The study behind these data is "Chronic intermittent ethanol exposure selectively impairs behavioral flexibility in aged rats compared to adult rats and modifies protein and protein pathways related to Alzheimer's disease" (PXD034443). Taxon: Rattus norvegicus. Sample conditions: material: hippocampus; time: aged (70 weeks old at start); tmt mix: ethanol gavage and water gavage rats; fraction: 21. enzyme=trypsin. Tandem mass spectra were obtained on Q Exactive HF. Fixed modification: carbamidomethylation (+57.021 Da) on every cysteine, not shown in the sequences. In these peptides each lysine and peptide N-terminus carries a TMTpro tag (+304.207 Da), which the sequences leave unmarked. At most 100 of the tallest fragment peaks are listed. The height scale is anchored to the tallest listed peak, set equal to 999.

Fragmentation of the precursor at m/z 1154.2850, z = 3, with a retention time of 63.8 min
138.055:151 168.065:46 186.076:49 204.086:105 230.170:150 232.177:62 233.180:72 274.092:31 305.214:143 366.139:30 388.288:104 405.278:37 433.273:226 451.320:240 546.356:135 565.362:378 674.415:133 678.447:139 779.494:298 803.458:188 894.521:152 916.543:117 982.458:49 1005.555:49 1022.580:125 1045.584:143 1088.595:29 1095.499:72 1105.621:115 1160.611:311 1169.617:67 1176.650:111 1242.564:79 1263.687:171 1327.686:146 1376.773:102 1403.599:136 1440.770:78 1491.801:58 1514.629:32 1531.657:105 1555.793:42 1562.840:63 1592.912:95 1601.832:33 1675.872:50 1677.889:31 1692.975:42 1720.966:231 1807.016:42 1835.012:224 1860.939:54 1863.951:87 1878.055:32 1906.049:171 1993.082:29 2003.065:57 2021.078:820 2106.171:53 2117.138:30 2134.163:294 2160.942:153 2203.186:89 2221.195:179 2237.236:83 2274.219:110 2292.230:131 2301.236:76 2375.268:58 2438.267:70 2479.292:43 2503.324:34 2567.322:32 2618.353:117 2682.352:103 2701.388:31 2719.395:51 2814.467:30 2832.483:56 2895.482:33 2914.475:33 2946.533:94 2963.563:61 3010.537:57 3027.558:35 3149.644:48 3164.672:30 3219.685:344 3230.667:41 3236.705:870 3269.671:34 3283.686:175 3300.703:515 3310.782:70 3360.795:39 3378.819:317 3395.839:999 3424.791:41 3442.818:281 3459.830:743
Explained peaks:
- 451.32: y1 +K
- 565.36: y2 +N
- 678.45: y3 +I
- 779.49: y4 +T
- 894.52: y5 +D
- 1022.58: y6 +Q
- 1169.62: y7 +M[Oxidation]
- 1327.69: y9 +SA
- 1440.77: y10 +I
- 1555.79: y11 +D
- 2301.24: y15
- 433.27: b1 +Q
- 546.36: b2 +L
- 674.42: b3 +Q
- 803.46: b4 +E
- 916.54: b5 +L
- 1045.58: b6 +E
- 1160.61: b7 +D
- 1592.91: b8 +K
- 1720.97: b9 +Q
- 1835.01: b10 +N
- 1906.05: b11 +A
- 2021.08: b12 +D
- 2134.16: b13 +I
- 2221.20: b14 +S
- 2292.23: b15 +A
- 2567.32: b17 +M[Oxidation]Q
- 2682.35: b18 +D
- 3010.54: b21 +TIN
- 1005.56: y6-NH3
- 1105.62: y7-CH4SO
- 1176.65: y8-CH4SO
- 1263.69: y9-CH4SO
- 1376.77: y10-CH4SO
- 1491.80: y11-CH4SO
- 1562.84: y12-CH4SO
- 2237.24: y15-CH4SO
- 2003.07: b12-H2O
- 2117.14: b13-NH3
- 2203.19: b14-H2O
- 2274.22: b15-H2O
- 2375.27: b16-CH4SO
- 2503.32: b17-CH4SO
- 2618.35: b18-CH4SO
- 2719.40: b19-CH4SO
- 2832.48: b20-CH4SO
- 2946.53: b21-CH4SO
- 405.28: a1
- 1692.98: a9
- 1807.02: a10
- 1878.06: a11
- 1993.08: a12
- 2106.17: a13
- 305.21: cleaved tag
Hits:
* QLQELEDKQNADISAM[Oxidation]QDTINK, 99%
Modified residues: oxidation on M16 | Formula: C128[13C]21H249N33[15N]6O51S | Theoretical neutral mass: 3459.8337 Da | Mass error: -0.2 ppm | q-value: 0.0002 | Protein: Neurofilament light polypeptide (Nefl, P19527) | Protein positions: 333-354 | Taxon: Rattus norvegicus | Order not shown by the fragments: none